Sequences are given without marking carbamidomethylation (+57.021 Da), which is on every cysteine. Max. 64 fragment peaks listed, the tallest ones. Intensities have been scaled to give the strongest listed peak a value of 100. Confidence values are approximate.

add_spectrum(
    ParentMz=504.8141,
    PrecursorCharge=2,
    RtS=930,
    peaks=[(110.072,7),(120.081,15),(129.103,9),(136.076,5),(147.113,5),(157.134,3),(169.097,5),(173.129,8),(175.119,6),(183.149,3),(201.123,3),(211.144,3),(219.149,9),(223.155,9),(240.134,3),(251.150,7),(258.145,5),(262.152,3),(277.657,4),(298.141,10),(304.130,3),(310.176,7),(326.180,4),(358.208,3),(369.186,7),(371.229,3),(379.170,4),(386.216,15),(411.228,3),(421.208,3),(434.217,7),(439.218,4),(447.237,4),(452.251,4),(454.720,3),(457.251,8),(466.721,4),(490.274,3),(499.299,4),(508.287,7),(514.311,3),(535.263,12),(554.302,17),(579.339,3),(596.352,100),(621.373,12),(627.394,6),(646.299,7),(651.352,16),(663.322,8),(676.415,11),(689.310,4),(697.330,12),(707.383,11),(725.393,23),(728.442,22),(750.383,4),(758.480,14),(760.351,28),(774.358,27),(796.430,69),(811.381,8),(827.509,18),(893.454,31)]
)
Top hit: HIVSALLQK
Confidence: probable, 90%
Modifications: none; Molecular formula: C46H81N13O12; Precursor mass error: +0.9 ppm; Matched intensity: 12%; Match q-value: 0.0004; Measured neutral mass: 1007.614 Da
Peak identities:
* 110.072 = imm. H
* 129.103 = y1-H2O
* 147.113 = y1
* 223.155 = a2
* 251.150 = b2
* 258.145 = y2-NH3
* 371.229 = y3-NH3
* 490.274 = b5-H2O
* 508.287 = b5
* 621.373 = b6
* 758.480 = y7
Another precursor seems to contribute: LPAEPIPGGR (2+, m/z 503.79): y1 175.119, b2 211.144, y4 386.216, y5 499.299, y6 596.352, y7 725.393, y8 796.430

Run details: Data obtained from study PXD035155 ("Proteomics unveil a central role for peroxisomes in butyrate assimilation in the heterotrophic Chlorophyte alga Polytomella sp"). The biological material was derived from Polytomella sp. SAG 198.80. Sample details: strain: SAG 198.80; material: cells; medium: HBP medium with butyrate (1 gC/L); time: exponential growth phase. Peptides were produced with trypsin as the protease. The instrument in this experiment was Q Exactive HF.